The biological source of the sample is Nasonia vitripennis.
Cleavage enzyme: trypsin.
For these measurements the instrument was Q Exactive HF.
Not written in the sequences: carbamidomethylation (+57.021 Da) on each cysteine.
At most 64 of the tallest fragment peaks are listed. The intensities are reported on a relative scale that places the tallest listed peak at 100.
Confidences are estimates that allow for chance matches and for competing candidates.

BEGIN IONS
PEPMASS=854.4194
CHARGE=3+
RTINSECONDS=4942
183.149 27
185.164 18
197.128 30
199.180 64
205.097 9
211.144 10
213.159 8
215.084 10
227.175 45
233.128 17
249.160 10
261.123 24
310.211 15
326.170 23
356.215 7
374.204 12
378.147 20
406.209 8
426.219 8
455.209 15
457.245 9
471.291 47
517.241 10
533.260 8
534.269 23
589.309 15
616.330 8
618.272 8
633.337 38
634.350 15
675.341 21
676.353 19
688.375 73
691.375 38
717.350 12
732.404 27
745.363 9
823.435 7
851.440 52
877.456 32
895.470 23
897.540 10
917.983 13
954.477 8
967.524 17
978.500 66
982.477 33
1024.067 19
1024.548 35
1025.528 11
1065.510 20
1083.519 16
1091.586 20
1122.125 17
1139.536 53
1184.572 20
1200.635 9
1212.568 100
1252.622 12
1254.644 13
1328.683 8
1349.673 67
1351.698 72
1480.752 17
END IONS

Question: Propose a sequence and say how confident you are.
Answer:
1. RGFEVVYMTEPIDEYVVQQMK (99%)

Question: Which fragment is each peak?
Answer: internal-PI-CO at 183.149, internal-GF at 205.097, internal-PI at 211.144, y2-NH3 at 261.123, internal-PID at 326.170, y3 at 406.209, b7 2+ at 426.219, internal-EPID at 455.209, y4-NH3 at 517.241, b9-H2O 2+ at 533.260, y4 at 534.269, b5 at 589.309, internal-PIDEY at 618.272, y5 at 633.337, y11 2+ at 675.341, b6 at 688.375, y6 at 732.404, b7 at 851.440, y7 at 895.470, b8 at 982.477, b9-H2O at 1065.510, b9 at 1083.519, y9 at 1139.536, a10 at 1184.572, b10 at 1212.568, y10 at 1252.622, y11 at 1349.673

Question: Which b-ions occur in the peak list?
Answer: b5, b6, b7, b8, b9 and b10.

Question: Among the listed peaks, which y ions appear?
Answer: y3, y4, y5, y6, y7, y9, y10 and y11.

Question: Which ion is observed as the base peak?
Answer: For m/z 1212.568, the assignment is b10: the first 10 residues (RGFEVVYMTE), charge 1+.

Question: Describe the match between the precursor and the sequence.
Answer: The m/z calculates to 854.4187, so the error is +0.9 ppm.